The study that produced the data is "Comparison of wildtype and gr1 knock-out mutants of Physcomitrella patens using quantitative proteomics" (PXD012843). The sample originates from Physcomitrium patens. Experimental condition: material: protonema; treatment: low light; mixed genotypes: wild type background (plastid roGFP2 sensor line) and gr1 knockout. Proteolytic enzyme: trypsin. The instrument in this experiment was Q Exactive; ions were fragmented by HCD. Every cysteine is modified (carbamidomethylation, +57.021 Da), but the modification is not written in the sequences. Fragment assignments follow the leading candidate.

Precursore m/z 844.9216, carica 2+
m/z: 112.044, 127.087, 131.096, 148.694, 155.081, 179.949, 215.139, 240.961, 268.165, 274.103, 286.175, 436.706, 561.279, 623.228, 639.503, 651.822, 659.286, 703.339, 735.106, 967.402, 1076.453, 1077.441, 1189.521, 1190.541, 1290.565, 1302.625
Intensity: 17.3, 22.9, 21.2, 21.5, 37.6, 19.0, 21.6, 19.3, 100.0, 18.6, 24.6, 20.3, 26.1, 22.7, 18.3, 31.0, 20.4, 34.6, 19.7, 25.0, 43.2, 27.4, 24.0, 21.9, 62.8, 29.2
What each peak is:
y7 703.34
y10 +DEE 1076.45
y11 +L 1189.52
y12 +T 1290.57
b3 +ATL 286.18
b2-H2O 155.08
b3-H2O 268.17
TL internal 215.14
Call: ATLLTLDEEGDVAGER - 90%
PTMs: none
Monoisotopic mass: 1687.8265 Da
Precursor error: +1.3 ppm
Backbone bonds with an ion: 5 of 15
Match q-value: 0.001
Order not fixed by the main ion series: A1-L3, D7-E9, G10-R16